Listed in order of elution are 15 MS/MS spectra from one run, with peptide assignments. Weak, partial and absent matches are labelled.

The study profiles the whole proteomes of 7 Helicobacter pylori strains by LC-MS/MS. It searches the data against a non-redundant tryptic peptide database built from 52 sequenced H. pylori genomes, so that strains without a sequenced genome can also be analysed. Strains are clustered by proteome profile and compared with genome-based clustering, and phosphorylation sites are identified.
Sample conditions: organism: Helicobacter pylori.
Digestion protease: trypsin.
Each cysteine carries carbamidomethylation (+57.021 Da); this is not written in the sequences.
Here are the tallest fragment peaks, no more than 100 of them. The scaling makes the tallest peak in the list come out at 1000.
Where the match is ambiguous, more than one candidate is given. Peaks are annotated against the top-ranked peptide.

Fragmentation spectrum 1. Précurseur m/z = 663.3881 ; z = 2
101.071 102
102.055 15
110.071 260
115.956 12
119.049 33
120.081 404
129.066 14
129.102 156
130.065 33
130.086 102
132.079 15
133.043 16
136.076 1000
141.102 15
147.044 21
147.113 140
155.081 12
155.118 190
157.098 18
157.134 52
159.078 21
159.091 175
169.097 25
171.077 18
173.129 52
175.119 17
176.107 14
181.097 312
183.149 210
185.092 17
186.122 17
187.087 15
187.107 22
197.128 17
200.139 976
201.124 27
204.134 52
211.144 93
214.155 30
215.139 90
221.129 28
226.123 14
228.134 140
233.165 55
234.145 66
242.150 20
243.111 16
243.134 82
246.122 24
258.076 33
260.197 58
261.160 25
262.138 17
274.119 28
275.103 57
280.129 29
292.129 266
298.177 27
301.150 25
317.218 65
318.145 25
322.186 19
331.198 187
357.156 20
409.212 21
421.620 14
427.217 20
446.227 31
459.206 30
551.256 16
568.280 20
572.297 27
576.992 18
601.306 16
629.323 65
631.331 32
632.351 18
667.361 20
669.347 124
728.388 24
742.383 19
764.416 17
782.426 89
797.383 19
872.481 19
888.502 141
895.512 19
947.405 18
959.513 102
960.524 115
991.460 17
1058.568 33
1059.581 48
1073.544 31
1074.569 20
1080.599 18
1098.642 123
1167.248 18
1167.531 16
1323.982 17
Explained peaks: no ion series assigned
Candidate: no confident match

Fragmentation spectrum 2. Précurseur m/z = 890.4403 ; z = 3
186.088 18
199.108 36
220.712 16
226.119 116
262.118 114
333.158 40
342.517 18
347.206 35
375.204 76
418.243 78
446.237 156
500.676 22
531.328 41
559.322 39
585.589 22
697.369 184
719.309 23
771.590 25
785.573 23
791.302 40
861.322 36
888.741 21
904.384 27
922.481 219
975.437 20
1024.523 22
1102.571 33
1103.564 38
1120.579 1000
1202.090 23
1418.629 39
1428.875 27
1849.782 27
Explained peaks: {"y5": 697.37, "y7 +PQ": 922.48, "y9 +PT": 1120.58, "b3 +GGF": 262.12, "b4 +I": 375.20, "b5 +A": 446.24, "b6 +L": 559.32, "y9-H2O": 1102.57, "y9-NH3": 1103.56, "b15-H2O": 1418.63, "a4": 347.21, "a5": 418.24, "a6": 531.33, "internal AN": 186.09, "internal PT": 199.11, "internal PQ": 226.12}
Candidate: GGFIALSQM[+15.9949]GDANASIPTPQPVYYR
Reliability: fairly confident, 90%
Competing matches: none
Mods: oxidation on M9
Share of listed intensity explained: 84%
Protein match: Urease subunit beta (ureB, P69996)

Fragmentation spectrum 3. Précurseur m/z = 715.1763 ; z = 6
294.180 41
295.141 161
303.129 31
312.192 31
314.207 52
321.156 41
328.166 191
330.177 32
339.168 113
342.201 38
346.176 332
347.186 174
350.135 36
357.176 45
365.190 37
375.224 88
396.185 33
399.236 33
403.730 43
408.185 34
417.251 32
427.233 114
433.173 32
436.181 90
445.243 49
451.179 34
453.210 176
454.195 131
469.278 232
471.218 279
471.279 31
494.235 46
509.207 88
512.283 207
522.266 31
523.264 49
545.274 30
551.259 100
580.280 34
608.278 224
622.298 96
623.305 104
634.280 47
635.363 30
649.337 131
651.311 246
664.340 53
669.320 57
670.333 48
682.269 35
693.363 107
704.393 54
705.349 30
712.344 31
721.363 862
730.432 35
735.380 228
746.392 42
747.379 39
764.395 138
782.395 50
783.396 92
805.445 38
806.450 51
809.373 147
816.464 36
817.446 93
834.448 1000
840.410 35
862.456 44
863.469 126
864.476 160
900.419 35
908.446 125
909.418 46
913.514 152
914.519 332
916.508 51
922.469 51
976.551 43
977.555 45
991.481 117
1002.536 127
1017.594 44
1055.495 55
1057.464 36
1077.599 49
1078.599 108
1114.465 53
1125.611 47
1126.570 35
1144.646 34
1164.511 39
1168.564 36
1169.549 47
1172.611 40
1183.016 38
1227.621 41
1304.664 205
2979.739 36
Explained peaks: {"y3 +LDK": 375.22, "y4 +H": 512.28, "y5 +H": 649.34, "y6 +C": 809.37, "y7 +V": 908.45, "y9 +LM[+15.9949]": 1168.56, "b4": 357.18, "b5 +H": 494.24, "b6 +N": 608.28, "b7 +I": 721.36, "b8 +L": 834.45, "b10 +PA": 1002.54, "b13 +STN": 1304.66, "y6-H2O^2": 396.19, "y8-CH4SO": 991.48, "b4-H2O": 339.17, "b12-H2O": 1172.61, "a6": 580.28, "a7": 693.36, "a8": 806.45, "internal PTI-H2O": 294.18, "internal STN": 303.13, "internal PTI": 312.19, "internal PFT-H2O": 328.17, "internal PFT": 346.18, "internal HNI": 365.19, "internal PFTV": 445.24, "internal PASTN": 471.22, "internal PFT 13C": 347.19, "y9 13C": 1169.55}
Candidate: VAGEHNILPASTNPTIPFTVNTEAEHMDMLM[+15.9949]VCHHLDK
Reliability: leaning, 80%
Competing matches: VAGEHNILPASTNPTIPFTVNTEAEHMDM[+15.9949]LMVCHHLDK (doubtful, 5%)
Protein match: Urease subunit beta (ureB, P69996)

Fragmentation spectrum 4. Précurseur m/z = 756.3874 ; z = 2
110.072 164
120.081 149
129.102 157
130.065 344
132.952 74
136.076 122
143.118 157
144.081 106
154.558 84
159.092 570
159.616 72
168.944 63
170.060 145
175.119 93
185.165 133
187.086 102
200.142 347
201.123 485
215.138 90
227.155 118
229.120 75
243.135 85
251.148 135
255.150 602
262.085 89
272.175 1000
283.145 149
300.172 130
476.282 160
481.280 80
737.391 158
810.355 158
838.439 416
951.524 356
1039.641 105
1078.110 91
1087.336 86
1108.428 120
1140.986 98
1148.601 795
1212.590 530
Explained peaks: {"y1 +R": 175.12, "y4 +STI": 476.28, "y6 +NF": 737.39, "y7 +T": 838.44, "y8 +L": 951.52, "y11 +GGM[+15.9949]": 1212.59, "b2 +WL": 300.17, "y11-CH4SO": 1148.60, "a2": 272.18, "internal GGM[+15.9949]": 262.09, "imm. F": 120.08, "imm. W": 159.09}
Candidate: WLGGM[+15.9949]LTNFSTIR
Reliability: confident, 99%
Competing matches: none
Mods: oxidation on M5
Share of listed intensity explained: 49%
Protein match: Small ribosomal subunit protein uS2 (rpsB, P56009)

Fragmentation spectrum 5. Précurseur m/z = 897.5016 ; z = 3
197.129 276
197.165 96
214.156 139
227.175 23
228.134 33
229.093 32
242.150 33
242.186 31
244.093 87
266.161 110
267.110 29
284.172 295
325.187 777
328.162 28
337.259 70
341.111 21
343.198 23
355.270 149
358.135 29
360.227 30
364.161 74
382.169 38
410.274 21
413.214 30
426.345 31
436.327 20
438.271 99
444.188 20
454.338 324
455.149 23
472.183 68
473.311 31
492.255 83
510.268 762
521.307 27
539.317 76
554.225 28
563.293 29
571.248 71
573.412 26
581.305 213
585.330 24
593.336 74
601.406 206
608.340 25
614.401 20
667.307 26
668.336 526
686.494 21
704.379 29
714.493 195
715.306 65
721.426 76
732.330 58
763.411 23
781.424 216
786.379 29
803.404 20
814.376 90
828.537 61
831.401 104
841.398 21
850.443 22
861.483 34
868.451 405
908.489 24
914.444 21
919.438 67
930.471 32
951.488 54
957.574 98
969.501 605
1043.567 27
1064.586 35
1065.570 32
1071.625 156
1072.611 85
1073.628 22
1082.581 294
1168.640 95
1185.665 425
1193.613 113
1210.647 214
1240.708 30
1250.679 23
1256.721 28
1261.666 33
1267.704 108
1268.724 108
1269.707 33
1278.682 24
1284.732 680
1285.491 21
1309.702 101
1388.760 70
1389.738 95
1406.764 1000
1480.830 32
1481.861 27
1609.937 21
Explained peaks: {"y2 +HK": 284.17, "y3 +E": 413.21, "y4 +P": 510.27, "y5 +A": 581.31, "y6 +S": 668.34, "y7 +I": 781.42, "y8 +S": 868.45, "y9 +T": 969.50, "y10 +L": 1082.58, "y11 +Q": 1210.65, "y12 +V": 1309.70, "y13 +P": 1406.76, "b2 +KL": 242.19, "b3 +I": 355.27, "b4 +V": 454.34, "b5 +F": 601.41, "b6 +L": 714.49, "b7 +N": 828.54, "b8 +E": 957.57, "b9 +N": 1071.63, "b10 +N": 1185.67, "b10^2": 593.34, "b11 +V": 1284.73, "y2-H2O": 266.16, "y4-H2O": 492.26, "y5-H2O": 563.29, "y7-H2O": 763.41, "y8-H2O": 850.44, "y9-H2O": 951.49, "y10-H2O": 1064.59, "y10-NH3": 1065.57, "y11-NH3": 1193.61, "y13-H2O": 1388.76, "y13-NH3": 1389.74, "b3-H2O": 337.26, "b4-H2O": 436.33, "b11-NH3": 1267.70, "a4": 426.35, "a5": 573.41, "a6": 686.49, "a11": 1256.72, "internal VP": 197.13, "internal QL-CO": 214.16, "internal LI": 227.18, "internal LN": 228.13, "internal NN": 229.09, "internal QL": 242.15, "internal NE": 244.09, "internal EH": 267.11, "internal PVQ": 325.19, "internal NNV": 328.16, "internal QLT": 343.20, "internal NEN": 358.14, "internal IVF": 360.23, "internal PEH": 364.16, "internal PVQL": 438.27, "internal NENN": 472.18, "internal LIVF": 473.31, "internal PVQLT": 539.32, "b9 13C": 1072.61, "b9 13C2": 1073.63, "b11-NH3 13C": 1268.72, "b11-NH3 13C2": 1269.71}
Candidate: KLIVFLNENNVPVQLTSISAPEHK
Reliability: confident, 99%
Competing matches: none
Mods: none
Share of listed intensity explained: 88%
Protein match: Bacterial non-heme ferritin (ftnA, P52093)

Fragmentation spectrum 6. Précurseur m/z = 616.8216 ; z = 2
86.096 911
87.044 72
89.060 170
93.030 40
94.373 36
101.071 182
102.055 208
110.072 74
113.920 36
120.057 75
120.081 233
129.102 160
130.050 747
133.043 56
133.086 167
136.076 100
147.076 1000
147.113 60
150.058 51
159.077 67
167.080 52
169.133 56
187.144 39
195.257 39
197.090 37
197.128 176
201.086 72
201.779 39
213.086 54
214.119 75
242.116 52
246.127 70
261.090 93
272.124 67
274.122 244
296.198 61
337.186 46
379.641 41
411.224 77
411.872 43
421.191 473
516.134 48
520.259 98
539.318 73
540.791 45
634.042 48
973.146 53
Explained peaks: {"y1 +Q": 147.08, "b2 +CL": 274.12, "b3 +F": 421.19, "b4 +V": 520.26, "y1-NH3": 130.05, "a1": 133.04, "a2": 246.13, "internal VP-CO": 169.13, "internal VP": 197.13, "internal VDG": 272.12, "internal VPV": 296.20, "internal PVVD": 411.22, "imm. L/I": 86.10, "imm. Q": 101.07, "imm. F": 120.08}
Candidate: CLFVPVVDGVQ
Reliability: leaning, 70%
Competing matches: none

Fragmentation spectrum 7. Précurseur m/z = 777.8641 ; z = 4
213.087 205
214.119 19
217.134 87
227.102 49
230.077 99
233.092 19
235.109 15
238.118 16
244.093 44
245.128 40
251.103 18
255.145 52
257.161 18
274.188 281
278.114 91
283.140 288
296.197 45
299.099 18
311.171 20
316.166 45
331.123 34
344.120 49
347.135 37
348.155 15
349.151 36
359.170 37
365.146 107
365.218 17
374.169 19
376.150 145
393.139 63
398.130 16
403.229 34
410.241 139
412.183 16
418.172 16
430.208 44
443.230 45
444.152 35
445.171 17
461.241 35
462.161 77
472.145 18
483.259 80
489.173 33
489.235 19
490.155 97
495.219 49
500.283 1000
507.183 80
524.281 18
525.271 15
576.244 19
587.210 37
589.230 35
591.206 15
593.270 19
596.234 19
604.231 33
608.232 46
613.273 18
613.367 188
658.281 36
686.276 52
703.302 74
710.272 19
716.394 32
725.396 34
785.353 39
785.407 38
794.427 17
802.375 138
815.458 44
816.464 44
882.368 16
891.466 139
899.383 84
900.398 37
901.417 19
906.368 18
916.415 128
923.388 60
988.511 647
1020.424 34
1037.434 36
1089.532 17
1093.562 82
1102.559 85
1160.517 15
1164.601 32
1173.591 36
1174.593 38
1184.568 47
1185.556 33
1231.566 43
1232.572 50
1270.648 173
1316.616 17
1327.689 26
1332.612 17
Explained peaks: {"y2 +VR": 274.19, "y3 +E": 403.23, "y4 +P": 500.28, "y5 +I": 613.37, "y7 +DY": 891.47, "y8 +P": 988.51, "y9 +N": 1102.56, "y10 +A": 1173.59, "y11 +P": 1270.65, "b3 +GGD": 230.08, "b4 +Y": 393.14, "b5 +N": 507.18, "b6 +P": 604.23, "b7 +V": 703.30, "b8 +V": 802.38, "b9 +N": 916.42, "b11 +PF": 1160.52, "b12 +A": 1231.57, "y2-NH3": 257.16, "y4-NH3": 483.26, "b5-H2O": 489.17, "b5-NH3": 490.16, "b6-NH3": 587.21, "b7-NH3": 686.28, "b8-NH3": 785.35, "b9-NH3": 899.38, "a4": 365.15, "a6": 576.24, "internal PD": 213.09, "internal VN": 214.12, "internal PF-CO": 217.13, "internal EP": 227.10, "internal AY": 235.11, "internal NE": 244.09, "internal PF": 245.13, "internal YN": 278.11, "internal PAN": 283.14, "internal PVV": 296.20, "internal NPV": 311.17, "internal PFA": 316.17, "internal SNE": 331.12, "internal AYN": 349.15, "internal NPF": 359.17, "internal PDY": 376.15, "internal NPVV": 410.24, "internal NEPA": 412.18, "internal NPFA": 430.21, "internal NSNE": 445.17, "internal PDYI": 489.24, "internal PANPD": 495.22, "internal PFAYN": 593.27, "internal PANPDY": 658.28, "b9-NH3 13C": 900.40, "b9-NH3 13C2": 901.42, "y10 13C": 1174.59, "b12 13C": 1232.57}
Candidate: GGDYNPVVNPFAYNSNEPANPDYIPEVR
Reliability: confident, 99%
Competing matches: none
Mods: none
Share of listed intensity explained: 81%

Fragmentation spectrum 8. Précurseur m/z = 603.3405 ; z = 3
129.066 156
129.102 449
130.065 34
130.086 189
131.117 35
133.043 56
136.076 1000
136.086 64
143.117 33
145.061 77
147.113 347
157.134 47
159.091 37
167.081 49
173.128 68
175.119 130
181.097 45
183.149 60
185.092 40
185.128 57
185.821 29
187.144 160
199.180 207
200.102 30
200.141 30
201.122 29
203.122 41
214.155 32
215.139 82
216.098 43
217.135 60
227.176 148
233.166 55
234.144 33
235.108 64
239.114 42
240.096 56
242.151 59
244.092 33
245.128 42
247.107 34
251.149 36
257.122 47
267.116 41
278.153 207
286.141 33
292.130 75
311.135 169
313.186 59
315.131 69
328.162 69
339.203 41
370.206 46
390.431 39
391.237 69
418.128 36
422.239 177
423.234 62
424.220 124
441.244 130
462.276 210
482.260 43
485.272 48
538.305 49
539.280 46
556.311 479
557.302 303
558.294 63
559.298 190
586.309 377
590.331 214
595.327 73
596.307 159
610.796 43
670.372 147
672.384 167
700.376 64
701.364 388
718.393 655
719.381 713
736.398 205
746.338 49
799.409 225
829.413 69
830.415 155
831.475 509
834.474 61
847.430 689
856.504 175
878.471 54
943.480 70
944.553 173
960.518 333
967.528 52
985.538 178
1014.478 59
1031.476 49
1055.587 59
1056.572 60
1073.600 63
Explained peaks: {"y1 +K": 147.11, "y4 +FGA": 422.24, "y5 +H": 559.30, "y6 +L": 672.38, "y8 +AI": 856.50, "y9 +E": 985.54, "b2 +QQ": 257.12, "b3 +L": 370.21, "y1-H2O": 129.10, "y1-NH3": 130.09, "y2-H2O": 200.14, "y2-NH3": 201.12, "y9-H2O": 967.53, "b2-H2O": 239.11, "b2-NH3": 240.10, "b5-H2O": 595.33, "b5-NH3": 596.31}
Candidate: QQLKDPIEAILHFGAK
Reliability: confident, 99%
Competing matches: none
Mods: none
Share of listed intensity explained: 18%

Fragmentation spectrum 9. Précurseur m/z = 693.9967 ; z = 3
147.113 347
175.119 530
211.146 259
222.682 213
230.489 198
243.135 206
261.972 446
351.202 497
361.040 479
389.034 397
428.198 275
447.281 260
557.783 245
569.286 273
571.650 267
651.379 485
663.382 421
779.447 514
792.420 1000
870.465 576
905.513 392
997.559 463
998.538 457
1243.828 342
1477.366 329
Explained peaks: no ion series assigned
Candidate: no confident match

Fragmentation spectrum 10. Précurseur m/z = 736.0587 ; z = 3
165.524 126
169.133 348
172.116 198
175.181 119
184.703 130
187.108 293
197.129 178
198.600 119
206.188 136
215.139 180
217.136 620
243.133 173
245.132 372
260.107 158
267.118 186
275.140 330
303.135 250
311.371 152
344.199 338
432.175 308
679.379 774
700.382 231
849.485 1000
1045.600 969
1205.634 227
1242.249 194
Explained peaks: {"y7": 679.38, "y9 +GI": 849.49, "y11 +PV": 1045.60, "y12 +C": 1205.63, "b2 +ML": 245.13, "b3 +V": 344.20, "a2": 217.14, "internal PV-CO": 169.13, "internal PV": 197.13, "internal TI": 215.14}
Candidate: MLVVGAESTICPVGIGGFASIK
Reliability: fairly confident, 90%
Competing matches: none
Mods: only the fixed ones
Share of listed intensity explained: 62%

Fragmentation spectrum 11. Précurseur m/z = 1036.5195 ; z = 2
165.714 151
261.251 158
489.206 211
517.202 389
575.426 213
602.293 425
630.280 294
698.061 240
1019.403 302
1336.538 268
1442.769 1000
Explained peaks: {"y12": 1442.77, "b4": 517.20, "b5 +I": 630.28, "a4": 489.21, "a5": 602.29}
Candidate: YSEHIPFPIFLTYTDTK
Reliability: tentative, 60%
Competing matches: none

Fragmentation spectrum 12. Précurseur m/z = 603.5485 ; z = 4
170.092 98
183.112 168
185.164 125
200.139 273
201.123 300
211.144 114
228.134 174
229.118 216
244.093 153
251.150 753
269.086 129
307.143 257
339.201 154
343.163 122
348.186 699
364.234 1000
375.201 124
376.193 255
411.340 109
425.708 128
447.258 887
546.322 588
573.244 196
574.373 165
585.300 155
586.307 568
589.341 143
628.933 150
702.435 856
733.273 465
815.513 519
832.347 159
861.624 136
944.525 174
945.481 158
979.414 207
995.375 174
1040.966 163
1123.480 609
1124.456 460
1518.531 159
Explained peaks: {"y2 +CK": 307.14, "y4 +EH": 573.24, "y5 +C": 733.27, "y6 +V": 832.35, "y7 +F": 979.41, "y9 +GS": 1123.48, "b2 +LH": 251.15, "b3 +I": 364.23, "b5 +PI": 574.37, "b7 +AG": 702.44, "b8 +I": 815.51, "internal VE-CO": 201.12, "internal IP": 211.14, "internal VE": 229.12, "internal EN": 244.09, "internal PIAG": 339.20, "internal VEN": 343.16}
Candidate: LHIPIAGIVENMGSFVCEHCK
Reliability: confident, 99%
Competing matches: none
Mods: only the fixed ones
Share of listed intensity explained: 50%
Protein match: Iron-sulfur cluster carrier protein (mrp, O24999)

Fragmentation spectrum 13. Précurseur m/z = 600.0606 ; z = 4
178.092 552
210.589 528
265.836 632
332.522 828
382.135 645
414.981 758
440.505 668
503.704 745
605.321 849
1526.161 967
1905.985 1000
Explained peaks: {"y17": 1905.99, "b5": 605.32}
Candidate: KTDFILGQSLEDFLDKTDPSK
Reliability: doubtful, 30%
Competing matches: none

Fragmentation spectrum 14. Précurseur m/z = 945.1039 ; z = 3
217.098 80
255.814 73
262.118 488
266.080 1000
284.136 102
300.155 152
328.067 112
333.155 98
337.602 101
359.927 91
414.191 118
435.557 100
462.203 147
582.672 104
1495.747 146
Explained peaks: {"y2 +SC": 266.08, "b2 +FN": 262.12, "b3 +A": 333.16, "b4 +E": 462.20, "internal PW": 284.14, "internal AEV": 300.16, "internal NAEV": 414.19}
Candidate: FNAEVFPWESKPHPFEFITTYSC
Reliability: tentative, 60%
Competing matches: none

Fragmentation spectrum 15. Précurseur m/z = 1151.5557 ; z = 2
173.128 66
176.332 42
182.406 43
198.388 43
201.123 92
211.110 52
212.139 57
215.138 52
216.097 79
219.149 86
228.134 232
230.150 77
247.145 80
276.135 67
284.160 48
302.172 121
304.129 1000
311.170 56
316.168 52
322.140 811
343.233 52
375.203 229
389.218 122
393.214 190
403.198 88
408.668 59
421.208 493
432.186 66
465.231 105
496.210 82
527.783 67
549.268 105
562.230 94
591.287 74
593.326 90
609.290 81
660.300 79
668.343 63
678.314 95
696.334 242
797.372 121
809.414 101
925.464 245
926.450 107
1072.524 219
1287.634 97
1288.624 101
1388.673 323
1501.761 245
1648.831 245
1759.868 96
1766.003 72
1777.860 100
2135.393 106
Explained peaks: {"b3 +SSF": 322.14, "b4 +V": 421.21, "b5 +Q": 549.27, "b6 +F": 696.33, "b7 +L": 809.41, "y2-CH4SO": 230.15, "y2-H2O": 276.14, "y3-CH4SO": 343.23, "y3-H2O": 389.22, "b3-H2O": 304.13, "b4-H2O": 403.20, "a4": 393.21, "a6": 668.34, "internal LT": 215.14, "internal TN": 216.10, "internal FV-CO": 219.15, "internal VQ": 228.13, "internal FV": 247.15, "internal FVQ": 375.20}
Candidate: SSFVQFLTNTFSTGSYQLM[+15.9949]K
Reliability: fairly confident, 90%
Competing matches: none
Mods: oxidation on M19
Share of listed intensity explained: 53%
Protein match: CagA (cagA, Q763Z7)